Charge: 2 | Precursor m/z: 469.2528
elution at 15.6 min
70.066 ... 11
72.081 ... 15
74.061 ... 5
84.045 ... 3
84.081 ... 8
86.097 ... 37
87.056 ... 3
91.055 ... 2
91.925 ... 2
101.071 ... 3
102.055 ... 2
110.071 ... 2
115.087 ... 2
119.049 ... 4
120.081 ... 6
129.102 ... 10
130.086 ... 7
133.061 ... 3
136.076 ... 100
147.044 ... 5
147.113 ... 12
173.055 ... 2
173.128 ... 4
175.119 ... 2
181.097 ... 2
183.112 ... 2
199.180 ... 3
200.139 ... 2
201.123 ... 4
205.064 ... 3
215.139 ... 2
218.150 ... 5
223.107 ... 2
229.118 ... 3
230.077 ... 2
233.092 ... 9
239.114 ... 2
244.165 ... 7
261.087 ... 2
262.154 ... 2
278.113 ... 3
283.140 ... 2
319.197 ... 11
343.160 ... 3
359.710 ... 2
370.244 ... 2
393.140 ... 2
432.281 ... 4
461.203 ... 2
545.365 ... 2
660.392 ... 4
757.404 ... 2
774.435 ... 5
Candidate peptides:
1. YNDLLTAK, 0.99
Modifications: none; Chemical formula: C42H68N10O14; Precursor mass error: -0.6 ppm; Share of listed intensity explained: 69%; Bond coverage: 7 of 7; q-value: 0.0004; From protein: Outer membrane efflux protein (Cthe_1764, A3DGA6); Residues whose order the peaks leave open: none
Assignments: imm(T) 74.061 | imm(K-17) 84.081 | imm(L/I) 86.097 | imm(N) 87.056 | y1-18 129.102 | y1-17 130.086 | imm(Y) 136.076 | y1 147.113 | y2-18 200.139 | y2-17 201.123 | int LT 215.139 | y2 218.150 | int DL 229.118 | int ND 230.077 | b2-17 261.087 | b2 278.113 | y3 319.197 | int NDL 343.160 | b3 393.140 | y4 432.281 | y5 545.365 | y6 660.392 | y7-17 757.404 | y7 774.435

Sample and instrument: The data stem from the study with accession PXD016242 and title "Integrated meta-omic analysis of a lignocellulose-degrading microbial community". Sample details: organism: SEM1b microbial consortium (Ruminiclostridium thermocellum, Coprothermobacter proteolyticus, Methanothermobacter thermautotrophicus and others); material: cells from culture; medium: spruce cellulose medium; time: 13 h. The proteins had been digested by trypsin. Fragmentation by HCD; spectra measured on Q Exactive.